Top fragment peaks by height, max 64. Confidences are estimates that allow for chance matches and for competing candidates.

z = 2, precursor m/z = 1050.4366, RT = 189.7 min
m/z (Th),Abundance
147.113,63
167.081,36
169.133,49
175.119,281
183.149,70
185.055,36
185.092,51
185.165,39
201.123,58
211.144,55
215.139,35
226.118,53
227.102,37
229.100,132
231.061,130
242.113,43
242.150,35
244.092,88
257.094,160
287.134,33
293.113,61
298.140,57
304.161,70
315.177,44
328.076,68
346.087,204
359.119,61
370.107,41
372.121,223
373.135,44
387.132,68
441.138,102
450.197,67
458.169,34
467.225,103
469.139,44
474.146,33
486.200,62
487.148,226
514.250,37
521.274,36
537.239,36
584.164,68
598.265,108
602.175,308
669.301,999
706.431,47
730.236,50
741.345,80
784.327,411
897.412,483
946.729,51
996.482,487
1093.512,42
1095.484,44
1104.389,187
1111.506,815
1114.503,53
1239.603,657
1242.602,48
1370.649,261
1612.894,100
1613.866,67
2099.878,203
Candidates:
1) C(pyrocam)LDDDQMKDVIDAMYER 0.75
Precursor neutral mass: 2098.859 Da
Fragment assignments: 175.119 is y1; 229.100 is a2; 231.061 is internal-DD; 244.092 is internal-DQ; 257.094 is b2; 287.134 is y2-NH3; 293.113 is internal-YE; 304.161 is y2; 346.087 is internal-DDD; 359.119 is internal-DDQ; 372.121 is b3; 450.197 is y3-NH3; 467.225 is y3; 469.139 is b4-H2O; 474.146 is internal-DDDQ; 487.148 is b4; 584.164 is b5-H2O; 598.265 is y4; 602.175 is b5; 669.301 is y5; 730.236 is b6; 741.345 is y12-NH3^2; 784.327 is y6; 897.412 is y7; 996.482 is y8; 1104.389 is b9; 1111.506 is y9; 1239.603 is y10; 1370.649 is y11; 2099.878 is p

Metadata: Species sampled: Schistosoma mansoni. The sample: material: male posterior third (back end); time: adult, 45 days after mouse infection; sex: male. Protease for the digest: trypsin.